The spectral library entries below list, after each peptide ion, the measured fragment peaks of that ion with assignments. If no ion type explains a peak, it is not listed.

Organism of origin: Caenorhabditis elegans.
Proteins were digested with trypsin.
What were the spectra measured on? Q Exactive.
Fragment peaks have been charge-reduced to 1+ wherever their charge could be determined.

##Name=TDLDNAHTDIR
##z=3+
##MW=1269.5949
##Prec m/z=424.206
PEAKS
m=158.092 h=6.8 (y1-NH3)
m=175.119 h=31.8 (y1)
m=189.086 h=20.0 (a2)
m=199.071 h=4.3 (b2-H2O)
m=201.123 h=26.5 (int DL-CO)
m=217.082 h=20.0 (b2)
m=229.118 h=4.6 (int DL)
m=230.078 h=2.8 (int DN)
m=288.203 h=100.0 (y2)
m=321.172 h=9.4 (y5++)
m=403.231 h=2.5 (y3)
m=504.277 h=10.0 (y4)
m=527.766 h=6.9 (y9++)
m=585.275 h=3.7 (y10++)
m=641.339 h=14.2 (y5)
m=712.375 h=3.7 (y6)
m=767.334 h=2.9 (b7)
m=941.439 h=13.8 (y8)
//
How sure: high

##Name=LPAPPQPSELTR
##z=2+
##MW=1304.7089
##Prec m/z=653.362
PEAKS
m=141.102 h=2.5 (int PA-CO)
m=169.097 h=4.7 (int PA)
m=175.119 h=3.0 (y1)
m=183.150 h=6.0 (a2)
m=211.143 h=6.4 (b2)
m=215.139 h=1.1 (int LT)
m=226.118 h=3.5 (int PQ)
m=264.170 h=2.5 (b3-H2O)
m=282.182 h=2.7 (b3)
m=323.174 h=2.3 (int PPQ)
m=406.718 h=1.4 (y7-H2O++)
m=702.378 h=10.2 (y6)
m=830.439 h=1.3 (y7)
m=927.488 h=22.4 (y8)
m=1024.542 h=100.0 (y9)
m=1095.576 h=10.0 (y10)
//
How sure: high

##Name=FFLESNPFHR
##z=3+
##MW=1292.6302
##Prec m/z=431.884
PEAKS
m=175.119 h=21.4 (y1)
m=215.138 h=22.0 (int LE-CO)
m=233.164 h=27.4 (int FL-CO)
m=243.134 h=12.3 (int LE)
m=261.159 h=5.0 (int FL)
m=267.148 h=63.8 (a2)
m=295.144 h=15.5 (b2)
m=312.178 h=17.0 (y2)
m=335.674 h=3.6 (y5++)
m=434.708 h=5.7 (y7-H2O++)
m=435.204 h=2.3 (y7-NH3++)
m=443.710 h=2.3 (y7++)
m=459.244 h=13.5 (y3)
m=500.251 h=5.6 (y8++)
m=539.273 h=2.4 (y4-NH3)
m=556.299 h=100.0 (y4)
m=670.337 h=8.5 (y5)
m=757.371 h=48.7 (y6)
m=886.417 h=32.5 (y7)
//
How sure: high

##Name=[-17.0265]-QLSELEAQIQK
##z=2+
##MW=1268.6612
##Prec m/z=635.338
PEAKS
m=147.113 h=50.6 (y1)
m=225.123 h=23.3 (b2)
m=258.144 h=27.1 (y2-NH3)
m=275.170 h=53.5 (y2)
m=312.155 h=19.2 (b3)
m=388.255 h=30.9 (y3)
m=587.351 h=32.4 (y5)
m=716.394 h=100.0 (y6)
//
How sure: high

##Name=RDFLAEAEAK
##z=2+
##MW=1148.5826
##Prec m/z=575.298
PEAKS
m=147.113 h=24.5 (y1)
m=200.139 h=1.3 (y2-H2O)
m=201.086 h=6.0 (int AE)
m=201.123 h=1.7 (y2-NH3)
m=218.150 h=30.4 (y2)
m=255.109 h=1.1 (b2-NH3)
m=272.135 h=2.2 (b2)
m=329.181 h=5.1 (y3-H2O)
m=366.685 h=1.2 (b6++)
m=418.229 h=3.6 (y4)
m=532.291 h=1.4 (b4)
m=603.327 h=7.4 (b5)
m=732.368 h=25.3 (b6)
m=775.410 h=2.0 (a7)
m=786.372 h=1.4 (b7-NH3)
m=803.404 h=16.0 (b7)
m=904.451 h=15.1 (a8)
m=932.445 h=43.2 (b8)
m=975.491 h=8.7 (a9)
m=1003.479 h=10.9 (b9)
m=1149.584 h=100.0 (parent)
//
How sure: high